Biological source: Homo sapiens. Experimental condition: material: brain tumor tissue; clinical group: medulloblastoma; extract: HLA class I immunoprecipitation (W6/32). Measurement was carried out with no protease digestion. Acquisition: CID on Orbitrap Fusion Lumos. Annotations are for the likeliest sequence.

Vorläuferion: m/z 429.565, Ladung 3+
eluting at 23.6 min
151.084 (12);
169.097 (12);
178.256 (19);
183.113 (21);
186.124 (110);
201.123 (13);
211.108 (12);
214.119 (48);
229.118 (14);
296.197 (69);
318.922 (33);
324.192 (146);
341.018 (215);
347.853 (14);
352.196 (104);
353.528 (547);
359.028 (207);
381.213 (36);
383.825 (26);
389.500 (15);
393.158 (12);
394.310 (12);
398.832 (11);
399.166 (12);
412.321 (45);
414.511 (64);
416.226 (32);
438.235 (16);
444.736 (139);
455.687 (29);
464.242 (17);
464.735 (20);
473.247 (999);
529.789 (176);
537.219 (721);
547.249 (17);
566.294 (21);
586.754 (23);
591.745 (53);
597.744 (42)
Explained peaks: 352.196 (y6^2), 416.226 (y7^2), 444.736 (y8^2), 473.247 (y9^2), 529.789 (y10^2), 353.528 (y10^3), 229.118 (b2), 464.242 (y9-H2O^2), 464.735 (y9-NH3^2), 211.108 (b2-H2O), 324.192 (b3-H2O), 381.213 (b4-H2O), 438.235 (b5-H2O), 566.294 (b6-H2O), 201.123 (a2)
Call: EVIGGQGSRVER
Est. probability: 90%
Modified residues: none
Calculated monoisotopic mass: 1285.6739 Da
Matched intensity: 55%
Bonds covered: 5 of 11
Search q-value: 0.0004
Residues whose order the peaks leave open: E1-V2, G7-R12